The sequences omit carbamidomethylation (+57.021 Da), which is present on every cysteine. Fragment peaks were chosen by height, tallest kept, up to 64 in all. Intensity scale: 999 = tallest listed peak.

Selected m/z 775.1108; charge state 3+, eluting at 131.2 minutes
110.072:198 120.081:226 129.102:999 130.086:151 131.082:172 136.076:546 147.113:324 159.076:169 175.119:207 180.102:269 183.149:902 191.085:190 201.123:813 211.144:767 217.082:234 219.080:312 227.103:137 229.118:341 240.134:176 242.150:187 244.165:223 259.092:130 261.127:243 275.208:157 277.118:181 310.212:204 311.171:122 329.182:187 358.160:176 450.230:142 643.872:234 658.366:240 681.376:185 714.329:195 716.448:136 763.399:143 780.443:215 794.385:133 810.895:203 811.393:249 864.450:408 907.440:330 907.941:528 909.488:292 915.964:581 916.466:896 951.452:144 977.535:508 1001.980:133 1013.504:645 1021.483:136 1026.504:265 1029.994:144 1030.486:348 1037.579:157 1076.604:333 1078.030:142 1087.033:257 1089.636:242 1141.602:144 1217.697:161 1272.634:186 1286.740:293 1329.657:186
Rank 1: LM[Oxidation]IHGLVEKPIVLTMDELKK
P(correct): 99%
Molecular formula: C105H183N25O29S2 | Monoisotopic mass: 2322.3055 Da | Mass error: +2.2 ppm | Cleavages seen: 11 of 19 | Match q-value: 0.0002 | Observed mass: 2322.311 Da
Peak annotations:
129.102  y1-H2O
977.535  y8
864.450  y7
1076.604  y9
147.113  y1
1286.740  y11
909.488  b8
261.127  b2
643.872  y11 2+
780.443  b7
310.212  b3-CH4SO
110.072  immonium H
681.376  b6
358.160  internal-DEL
275.208  y2
1037.579  b9
130.086  y1-NH3
763.399  y6
716.448  b7-CH4SO

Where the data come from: Recorded for this sample: organism: microbial mat metagenome (Epsilon- and Gammaproteobacteria); material: filamentous microbial biofilm; setting: shallow-water marine gas vent, about 3 m depth; extract: total protein, Laemmli buffer and urea, in-gel trypsin digest; method: label-free nanoLC-MS/MS, C18, Q Exactive HF, data-dependent acquisition. The sample was digested using trypsin.